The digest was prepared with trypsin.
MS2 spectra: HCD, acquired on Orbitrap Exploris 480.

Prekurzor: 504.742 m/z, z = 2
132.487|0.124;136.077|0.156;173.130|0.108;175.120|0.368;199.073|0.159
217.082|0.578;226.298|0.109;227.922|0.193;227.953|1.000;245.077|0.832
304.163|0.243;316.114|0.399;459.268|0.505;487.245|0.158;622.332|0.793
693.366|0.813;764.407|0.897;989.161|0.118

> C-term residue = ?
The residue is arginine (R).

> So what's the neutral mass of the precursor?
1007.469 Da, where the mass equals 2 times (m/z − 1.00728).

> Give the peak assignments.
764.407 [y7]; 245.077 [b2]; 693.366 [y6]; 622.332 [y5]; 217.082 [a2]; 459.268 [y4]; 316.114 [b3]; 175.120 [y1]; 136.077 [imm(Y)]

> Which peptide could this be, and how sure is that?
DEAAYGNLR
Conf.: high, 99%
Other contenders: nothing close

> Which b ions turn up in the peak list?
b2 and b3.

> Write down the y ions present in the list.
y1, y4, y5, y6 and y7.